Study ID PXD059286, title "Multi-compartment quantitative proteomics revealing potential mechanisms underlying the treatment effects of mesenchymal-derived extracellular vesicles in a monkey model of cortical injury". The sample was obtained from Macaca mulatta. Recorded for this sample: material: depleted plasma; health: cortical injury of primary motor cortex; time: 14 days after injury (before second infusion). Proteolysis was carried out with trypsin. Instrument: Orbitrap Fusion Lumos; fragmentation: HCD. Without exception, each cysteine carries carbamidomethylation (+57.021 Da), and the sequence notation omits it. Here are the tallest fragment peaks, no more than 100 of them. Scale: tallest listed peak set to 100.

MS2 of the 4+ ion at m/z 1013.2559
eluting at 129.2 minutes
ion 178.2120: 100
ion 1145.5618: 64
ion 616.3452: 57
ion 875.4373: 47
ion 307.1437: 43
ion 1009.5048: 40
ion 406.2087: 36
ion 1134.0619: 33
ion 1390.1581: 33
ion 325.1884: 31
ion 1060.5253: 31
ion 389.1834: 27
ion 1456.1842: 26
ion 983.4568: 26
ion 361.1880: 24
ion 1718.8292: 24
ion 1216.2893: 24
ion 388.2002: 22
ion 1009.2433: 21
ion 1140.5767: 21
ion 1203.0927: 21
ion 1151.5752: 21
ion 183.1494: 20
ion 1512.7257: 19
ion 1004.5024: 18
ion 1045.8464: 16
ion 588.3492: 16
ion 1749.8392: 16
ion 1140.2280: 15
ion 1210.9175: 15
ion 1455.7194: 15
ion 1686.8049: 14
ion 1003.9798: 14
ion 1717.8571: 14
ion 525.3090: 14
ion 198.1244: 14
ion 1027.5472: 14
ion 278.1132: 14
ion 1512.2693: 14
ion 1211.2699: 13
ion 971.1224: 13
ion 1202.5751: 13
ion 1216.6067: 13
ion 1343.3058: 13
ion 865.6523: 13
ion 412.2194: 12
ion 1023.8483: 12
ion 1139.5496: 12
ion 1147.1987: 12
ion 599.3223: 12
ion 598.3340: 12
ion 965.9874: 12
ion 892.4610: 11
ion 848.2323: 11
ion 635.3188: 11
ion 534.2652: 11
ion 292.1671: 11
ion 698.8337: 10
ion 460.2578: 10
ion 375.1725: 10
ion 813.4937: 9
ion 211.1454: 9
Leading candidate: KYNPIPSVQLMGNGFHFLAGEPRGEVLDNSFTGGICK
Assignment confidence: probable
Modifications: only the fixed ones
Monoisotopic mass: 4048.9928 Da
Mass error: +0.4 ppm
Fragment matches: 307.1437 = y2 | 534.2652 = y5 | 635.3188 = y6 | 983.4568 = y9 | 1749.8392 = y16 | 875.4373 = y16^2 | 1003.9798 = y19^2 | 1060.5253 = y20^2 | 1134.0619 = y21^2 | 1202.5751 = y22^2 | 1390.1581 = y26^2 | 1717.8571 = y32^2 | 1145.5618 = y32^3 | 292.1671 = b2 | 406.2087 = b3 | 616.3452 = b5 | 1027.5472 = b9 | 892.4610 = b16^2 | 965.9874 = b17^2 | 1210.9175 = b34^3 | 388.2002 = b3-H2O | 389.1834 = b3-NH3 | 598.3340 = b5-H2O | 599.3223 = b5-NH3 | 588.3492 = a5 | 183.1494 = int PI-CO | 211.1454 = int PI | 278.1132 = int YN | 325.1884 = int NPI | 412.2194 = int PSVQ